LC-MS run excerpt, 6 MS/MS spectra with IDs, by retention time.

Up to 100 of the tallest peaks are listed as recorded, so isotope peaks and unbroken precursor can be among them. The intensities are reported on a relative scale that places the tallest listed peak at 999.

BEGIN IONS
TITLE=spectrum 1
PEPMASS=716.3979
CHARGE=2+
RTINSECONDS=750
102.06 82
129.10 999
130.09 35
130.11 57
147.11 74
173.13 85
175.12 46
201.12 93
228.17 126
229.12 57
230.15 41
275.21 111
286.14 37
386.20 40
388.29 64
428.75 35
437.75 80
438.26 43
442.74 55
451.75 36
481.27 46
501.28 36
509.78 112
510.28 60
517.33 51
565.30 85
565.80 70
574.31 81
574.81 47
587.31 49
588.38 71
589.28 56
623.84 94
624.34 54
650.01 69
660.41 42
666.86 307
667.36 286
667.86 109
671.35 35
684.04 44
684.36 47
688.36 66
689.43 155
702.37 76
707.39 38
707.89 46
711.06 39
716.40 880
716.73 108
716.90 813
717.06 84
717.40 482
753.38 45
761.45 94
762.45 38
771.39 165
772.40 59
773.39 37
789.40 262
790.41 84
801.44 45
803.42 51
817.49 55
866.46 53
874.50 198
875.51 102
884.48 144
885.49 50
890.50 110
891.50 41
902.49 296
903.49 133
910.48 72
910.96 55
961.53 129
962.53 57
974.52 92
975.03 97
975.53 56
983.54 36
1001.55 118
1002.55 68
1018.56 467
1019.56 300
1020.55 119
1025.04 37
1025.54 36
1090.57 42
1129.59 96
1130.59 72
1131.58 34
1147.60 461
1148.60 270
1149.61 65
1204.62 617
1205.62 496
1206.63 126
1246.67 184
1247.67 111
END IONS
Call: VKGGAEETTTGILR 90%; VKGGEAETTTGILR 5%
These differ by one swap of neighbours.
Molecular formula: C60H106N18O22; Mass error: +5.8 ppm; Explained intensity: 46%; Taxon: Acididesulfobacillus acetoxydans
Marked peaks for the leading candidate:
102.06  immonium E
175.12  y_1
228.17  b_2
565.30  y_11-H2O^2
565.80  y_11-H2O^2 M+1
574.31  y_11^2
574.81  y_11^2 M+1
660.41  y_6
666.86  y_13^2
667.36  y_13^2 M+1
667.86  y_13^2 M+2
707.39  precursor-H2O^2
707.89  precursor-H2O^2 M+1
716.40  precursor^2
716.90  precursor^2 M+1
717.40  precursor^2 M+2
761.45  y_7
762.45  y_7 M+1
890.50  y_8
891.50  y_8 M+1
1090.57  y_10
1129.59  y_11-H2O
1130.59  y_11-H2O M+1
1147.60  y_11
1148.60  y_11 M+1
1149.61  y_11 M+2
1204.62  y_12
1205.62  y_12 M+1
1206.63  y_12 M+2

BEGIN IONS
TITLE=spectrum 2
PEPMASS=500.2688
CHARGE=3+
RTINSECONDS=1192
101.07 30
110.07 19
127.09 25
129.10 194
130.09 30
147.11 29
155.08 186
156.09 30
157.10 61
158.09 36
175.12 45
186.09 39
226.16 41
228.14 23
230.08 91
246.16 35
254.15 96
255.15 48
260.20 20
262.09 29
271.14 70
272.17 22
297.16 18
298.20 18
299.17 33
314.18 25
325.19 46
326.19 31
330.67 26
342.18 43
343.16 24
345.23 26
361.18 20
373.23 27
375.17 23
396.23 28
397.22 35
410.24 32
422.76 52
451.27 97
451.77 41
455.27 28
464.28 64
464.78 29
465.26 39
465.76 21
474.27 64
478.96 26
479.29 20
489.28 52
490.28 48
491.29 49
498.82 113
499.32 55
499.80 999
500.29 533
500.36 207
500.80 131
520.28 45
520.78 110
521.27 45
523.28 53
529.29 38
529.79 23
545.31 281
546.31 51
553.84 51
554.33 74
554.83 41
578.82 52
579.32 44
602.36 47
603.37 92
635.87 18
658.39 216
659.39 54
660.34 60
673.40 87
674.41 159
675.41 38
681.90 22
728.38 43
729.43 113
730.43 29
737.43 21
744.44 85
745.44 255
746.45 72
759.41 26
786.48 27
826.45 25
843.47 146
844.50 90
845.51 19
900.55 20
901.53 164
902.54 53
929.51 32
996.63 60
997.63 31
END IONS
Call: DNLVQGLVHGGHPR 90%
Molecular formula: C64H103N23O19; Mass error: +3.0 ppm; Explained intensity: 11%; Taxon: Acididesulfobacillus acetoxydans
Marked peaks:
101.07  immonium Q
110.07  immonium H
158.09  y_1-NH3
175.12  y_1
230.08  b_2
272.17  y_2
330.67  y_6^2
343.16  b_3
465.26  y_9^2
465.76  y_9^2 M+1
520.78  y_10-NH3^2
523.28  y_5
529.29  y_10^2
529.79  y_10^2 M+1
578.82  y_11^2
579.32  y_11^2 M+1
660.34  y_6
759.41  y_7
929.51  y_9
Further peaks fit a co-eluting peptide: GVNALAEAVR/2 at m/z 500.29, with b_2 157.10, b_3 271.14, b_4 342.18, y_3 345.23, y_4 474.27, y_5 545.31, y_6 658.39, y_7 729.43, y_8 843.47

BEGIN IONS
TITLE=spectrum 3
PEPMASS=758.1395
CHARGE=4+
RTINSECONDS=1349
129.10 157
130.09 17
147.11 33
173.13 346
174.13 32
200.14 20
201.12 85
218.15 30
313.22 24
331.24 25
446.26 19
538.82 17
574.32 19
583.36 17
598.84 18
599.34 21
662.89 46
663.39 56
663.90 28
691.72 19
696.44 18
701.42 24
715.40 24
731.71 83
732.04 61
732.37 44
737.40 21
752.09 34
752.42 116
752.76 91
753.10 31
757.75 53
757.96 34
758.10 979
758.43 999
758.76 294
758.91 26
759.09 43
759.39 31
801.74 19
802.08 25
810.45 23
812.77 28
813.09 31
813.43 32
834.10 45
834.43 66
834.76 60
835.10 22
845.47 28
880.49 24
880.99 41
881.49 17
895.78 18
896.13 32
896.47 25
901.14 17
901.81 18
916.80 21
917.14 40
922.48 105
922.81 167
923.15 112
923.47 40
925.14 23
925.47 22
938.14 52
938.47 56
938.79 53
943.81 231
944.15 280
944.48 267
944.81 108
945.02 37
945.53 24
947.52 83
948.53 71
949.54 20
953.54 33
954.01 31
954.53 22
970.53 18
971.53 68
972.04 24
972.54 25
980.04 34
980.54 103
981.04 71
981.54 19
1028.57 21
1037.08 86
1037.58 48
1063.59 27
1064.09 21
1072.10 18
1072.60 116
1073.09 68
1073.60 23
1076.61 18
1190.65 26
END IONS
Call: SLGSANPHNM(+15.99)VNATM(+15.99)AGLTSLKRAEEVAK 90%
Molecular formula: C125H213N39O44S2; Mass error: +7.2 ppm; Explained intensity: 26%; Taxon: Acididesulfobacillus acetoxydans
Marked peaks:
129.10  y_1-H2O
130.09  y_1-NH3
147.11  y_1
173.13  a_2
174.13  a_2 M+1
201.12  b_2
218.15  y_2
446.26  y_4
574.32  y_16^3
701.42  y_13^2
801.74  y_22^3
802.08  y_22^3 M+1
810.45  y_15^2
834.10  y_23^3
834.43  y_23^3 M+1
834.76  y_23^3 M+2
835.10  y_23^3 M+3
938.14  b_27^3
938.47  b_27^3 M+1
943.81  y_27^3
944.15  y_27^3 M+1
944.48  y_27^3 M+2
Further peaks fit a co-eluting peptide: KAIAQAIEQKDKPYLQDLAK/3 at m/z 757.77, with b_2 200.14, b_3 313.22, y_3 331.24, b_6 583.36, b_7 696.44, y_8 947.52, y_10 1190.65

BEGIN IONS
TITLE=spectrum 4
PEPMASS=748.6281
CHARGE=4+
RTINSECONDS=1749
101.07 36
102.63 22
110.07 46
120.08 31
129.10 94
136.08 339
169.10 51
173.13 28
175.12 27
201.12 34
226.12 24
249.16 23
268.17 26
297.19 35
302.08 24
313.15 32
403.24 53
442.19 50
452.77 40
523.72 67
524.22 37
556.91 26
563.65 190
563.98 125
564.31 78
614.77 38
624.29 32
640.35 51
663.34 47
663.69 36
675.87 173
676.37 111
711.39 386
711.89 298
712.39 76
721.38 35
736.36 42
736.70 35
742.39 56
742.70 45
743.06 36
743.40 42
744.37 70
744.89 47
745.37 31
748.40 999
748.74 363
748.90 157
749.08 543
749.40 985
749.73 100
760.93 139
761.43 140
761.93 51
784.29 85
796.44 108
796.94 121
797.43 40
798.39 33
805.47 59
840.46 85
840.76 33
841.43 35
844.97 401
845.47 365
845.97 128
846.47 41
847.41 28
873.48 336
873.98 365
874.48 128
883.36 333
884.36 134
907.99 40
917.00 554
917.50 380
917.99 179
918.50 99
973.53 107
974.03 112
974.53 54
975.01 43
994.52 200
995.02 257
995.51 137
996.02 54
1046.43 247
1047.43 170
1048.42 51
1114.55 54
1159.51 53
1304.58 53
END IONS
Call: M(+15.99)GHPESEVYLSGPAVAAASAVRGEISHPR 90%
Molecular formula: C128H203N39O42S; Mass error: +5.5 ppm; Explained intensity: 58%; Taxon: Acididesulfobacillus acetoxydans
Marked peaks:
110.07  immonium H
136.08  immonium Y
169.10  int(PA)
173.13  int(LS-CO)
175.12  y_1
201.12  int(LS)
226.12  int(GPA)
268.17  int(PAV)
442.19  b_8^2
523.72  b_9^2
524.22  b_9^2 M+1
563.65  y_17^3
563.98  y_17^3 M+1
564.31  y_17^3 M+2
614.77  b_11-H2O^2
640.35  y_12^2
675.87  y_13^2
676.37  y_13^2 M+1
711.39  y_14^2
711.89  y_14^2 M+1
712.39  y_14^2 M+2
744.37  precursor-NH3^4
760.93  y_15^2
761.43  y_15^2 M+1
761.93  y_15^2 M+2
784.29  b_7
796.44  y_16^2
796.94  y_16^2 M+1
844.97  y_17^2
845.47  y_17^2 M+1
845.97  y_17^2 M+2
846.47  y_17^2 M+3
873.48  y_18^2
873.98  y_18^2 M+1
874.48  y_18^2 M+2
883.36  b_8
884.36  b_8 M+1
907.99  y_19-H2O^2
917.00  y_19^2
917.50  y_19^2 M+1
917.99  y_19^2 M+2
918.50  y_19^2 M+3
973.53  y_20^2
974.03  y_20^2 M+1
1046.43  b_9
1047.43  b_9 M+1
1159.51  b_10

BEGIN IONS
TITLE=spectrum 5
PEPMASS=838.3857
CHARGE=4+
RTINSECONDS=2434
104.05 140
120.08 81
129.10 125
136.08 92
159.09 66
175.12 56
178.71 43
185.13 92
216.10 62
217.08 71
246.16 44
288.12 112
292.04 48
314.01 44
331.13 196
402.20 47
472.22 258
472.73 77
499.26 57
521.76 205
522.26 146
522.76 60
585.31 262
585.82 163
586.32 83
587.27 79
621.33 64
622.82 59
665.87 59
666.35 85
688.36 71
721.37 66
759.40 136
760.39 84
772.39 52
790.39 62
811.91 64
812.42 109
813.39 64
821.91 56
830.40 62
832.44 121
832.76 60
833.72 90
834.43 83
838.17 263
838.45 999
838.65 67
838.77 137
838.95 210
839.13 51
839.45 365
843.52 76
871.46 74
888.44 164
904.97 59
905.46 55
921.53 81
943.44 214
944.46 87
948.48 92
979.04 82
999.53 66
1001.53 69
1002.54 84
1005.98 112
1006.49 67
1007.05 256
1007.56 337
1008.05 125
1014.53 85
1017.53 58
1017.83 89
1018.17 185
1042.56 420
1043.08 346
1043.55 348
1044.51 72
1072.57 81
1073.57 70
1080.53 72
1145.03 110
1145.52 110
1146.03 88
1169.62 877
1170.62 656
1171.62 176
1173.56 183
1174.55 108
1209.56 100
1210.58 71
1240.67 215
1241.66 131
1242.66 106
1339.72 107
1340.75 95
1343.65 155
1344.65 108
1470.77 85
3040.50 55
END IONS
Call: SEALFDQAAEDYDSWYETEVGKAADRVER 90%
Molecular formula: C145H212N38O54; Mass error: +3.8 ppm; Explained intensity: 11%; Taxon: Acididesulfobacillus acetoxydans
Marked peaks:
120.08  immonium F
136.08  immonium Y
159.09  immonium W
175.12  y_1
217.08  b_2
288.12  b_3
665.87  y_12^2
721.37  y_13-H2O^2
811.91  y_14^2
830.40  y_21^3
904.97  y_15^2
948.48  y_16^2
1005.98  y_17^2
1006.49  y_17^2 M+1
1145.03  y_19^2
1145.52  y_19^2 M+1
1146.03  y_19^2 M+2
1209.56  y_20^2
Further peaks fit a co-eluting peptide: GRDAAVMANGVMVAPALEAAEELAR/3 at m/z 838.10, with y_2 246.16, y_6 688.36, y_7 759.40, b_8 772.39, b_10 943.44, y_9 1001.53, y_10 1072.57, y_11 1169.62, b_12 1173.56, y_12 1240.67, y_14 1470.77

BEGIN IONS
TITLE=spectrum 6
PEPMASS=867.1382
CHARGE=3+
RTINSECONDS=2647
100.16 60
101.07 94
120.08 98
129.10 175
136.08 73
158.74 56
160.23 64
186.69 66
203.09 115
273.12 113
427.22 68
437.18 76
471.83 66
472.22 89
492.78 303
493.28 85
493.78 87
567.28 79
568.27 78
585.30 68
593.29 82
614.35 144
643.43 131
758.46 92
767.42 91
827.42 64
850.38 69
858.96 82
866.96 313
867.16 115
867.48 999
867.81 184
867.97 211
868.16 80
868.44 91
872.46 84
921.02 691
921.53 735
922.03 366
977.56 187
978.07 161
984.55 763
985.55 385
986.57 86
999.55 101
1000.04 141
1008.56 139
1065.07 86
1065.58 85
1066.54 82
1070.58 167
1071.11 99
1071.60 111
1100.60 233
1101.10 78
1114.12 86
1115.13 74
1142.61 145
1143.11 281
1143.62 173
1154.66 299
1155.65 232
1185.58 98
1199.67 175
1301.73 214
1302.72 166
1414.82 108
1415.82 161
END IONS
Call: GASGQAIQNMNILFGLPEDLGLKGR 90%
Molecular formula: C113H187N33O35S; Mass error: +13.1 ppm; Explained intensity: 34%; Taxon: Acididesulfobacillus acetoxydans
Marked peaks:
101.07  a_2
120.08  immonium F
273.12  b_4
472.22  b_6
492.78  y_9^2
493.28  y_9^2 M+1
493.78  y_9^2 M+2
567.28  b_7-H2O
568.27  b_7-NH3
585.30  b_7
643.43  y_6
758.46  y_7
827.42  b_9
984.55  y_9
985.55  y_9 M+1
999.55  y_18-NH3^2
1154.66  y_11
1155.65  y_11 M+1
1185.58  b_12
1301.73  y_12
1302.72  y_12 M+1
1414.82  y_13
1415.82  y_13 M+1

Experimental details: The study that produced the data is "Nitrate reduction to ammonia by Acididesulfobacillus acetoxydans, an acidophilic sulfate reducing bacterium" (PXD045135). Species: Acididesulfobacillus acetoxydans. The digest was prepared with trypsin. The peptide ions were fragmented by HCD; the mass spectrometer was Orbitrap Exploris 480.